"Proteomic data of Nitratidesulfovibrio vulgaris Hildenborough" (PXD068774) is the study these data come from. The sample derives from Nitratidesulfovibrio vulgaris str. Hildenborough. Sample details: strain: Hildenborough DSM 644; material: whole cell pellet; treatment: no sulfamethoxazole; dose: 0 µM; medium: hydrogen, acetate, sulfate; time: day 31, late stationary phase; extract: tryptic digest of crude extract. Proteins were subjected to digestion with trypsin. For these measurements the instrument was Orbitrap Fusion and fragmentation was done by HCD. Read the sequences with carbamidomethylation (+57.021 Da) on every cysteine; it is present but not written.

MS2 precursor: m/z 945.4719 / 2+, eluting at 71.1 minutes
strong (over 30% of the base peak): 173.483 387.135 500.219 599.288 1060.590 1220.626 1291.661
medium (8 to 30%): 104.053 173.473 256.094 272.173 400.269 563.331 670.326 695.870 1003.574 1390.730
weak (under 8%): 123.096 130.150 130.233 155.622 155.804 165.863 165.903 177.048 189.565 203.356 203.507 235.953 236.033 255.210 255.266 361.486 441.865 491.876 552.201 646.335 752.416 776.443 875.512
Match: SN[-17.0265]AMLVACGGAVNVYKPR
Match confidence: leaning, 70%
Competing matches: none
Observed mass: 1888.929 Da
Assignments: 104.05 [M immonium]; 256.09 [b3]; 272.17 [y2]; 387.14 [b4]; 400.27 [y3]; 500.22 [b5]; 563.33 [y4]; 599.29 [b6]; 646.34 [y12++]; 670.33 [b7]; 695.87 [y13++]; 752.42 [y14++]; 776.44 [y6]; 875.51 [y7]; 1003.57 [y9]; 1060.59 [y10]; 1220.63 [y11]; 1291.66 [y12]; 1390.73 [y13]